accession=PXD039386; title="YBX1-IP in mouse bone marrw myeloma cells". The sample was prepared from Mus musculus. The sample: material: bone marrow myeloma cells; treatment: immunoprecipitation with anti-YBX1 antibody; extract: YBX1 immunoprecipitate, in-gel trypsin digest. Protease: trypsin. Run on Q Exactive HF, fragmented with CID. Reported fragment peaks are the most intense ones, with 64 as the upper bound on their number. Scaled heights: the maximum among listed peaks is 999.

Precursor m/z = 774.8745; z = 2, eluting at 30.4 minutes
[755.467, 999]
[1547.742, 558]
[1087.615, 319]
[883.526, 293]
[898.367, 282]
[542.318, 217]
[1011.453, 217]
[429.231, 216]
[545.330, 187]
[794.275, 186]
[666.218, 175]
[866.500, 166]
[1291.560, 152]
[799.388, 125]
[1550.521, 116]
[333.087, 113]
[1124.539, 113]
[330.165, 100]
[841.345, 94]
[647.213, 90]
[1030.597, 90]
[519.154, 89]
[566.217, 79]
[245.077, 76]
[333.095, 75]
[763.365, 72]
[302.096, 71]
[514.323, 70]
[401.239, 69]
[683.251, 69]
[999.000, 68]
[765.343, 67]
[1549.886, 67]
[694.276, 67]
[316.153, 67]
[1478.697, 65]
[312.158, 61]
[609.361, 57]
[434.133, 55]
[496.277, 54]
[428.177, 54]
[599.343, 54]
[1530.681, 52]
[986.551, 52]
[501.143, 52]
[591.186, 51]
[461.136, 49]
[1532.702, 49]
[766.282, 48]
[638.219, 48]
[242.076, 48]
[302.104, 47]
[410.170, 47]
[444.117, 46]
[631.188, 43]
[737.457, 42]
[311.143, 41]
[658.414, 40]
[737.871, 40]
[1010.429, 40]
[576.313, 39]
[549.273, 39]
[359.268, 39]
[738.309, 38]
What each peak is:
359.268: y3
545.330: y5
658.414: y6
755.467: y7
883.526: y8
1030.597: y9
1087.615: y10
333.087: b3
519.154: b5
666.218: b6
794.275: b7
737.457: y7-H2O
866.500: y8-NH3
444.117: b4-H2O
501.143: b5-H2O
766.282: a7
302.096: int. DEG
496.277: int. PLGEV
609.361: int. PLGEVI
Proposed peptides:
  GC[Carbamidomethyl]DEGFQPLGEVIK (confidence 99%)
PTMs: carbamidomethylation on C2
Elemental formula: C67H105N17O23S
Calculated mass: 1547.7290 Da
Precursor mass error: +3.5 ppm
Bonds covered: 8 of 13
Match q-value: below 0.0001
From protein: GRB10-interacting GYF protein 1 (Gigyf1, Q99MR1)
Position in protein: 515-528
Taxon: Mus musculus
Precursor neutral mass: 1547.734 Da
Stretches of unproven order: G1-D3, G10-E11, V12-K14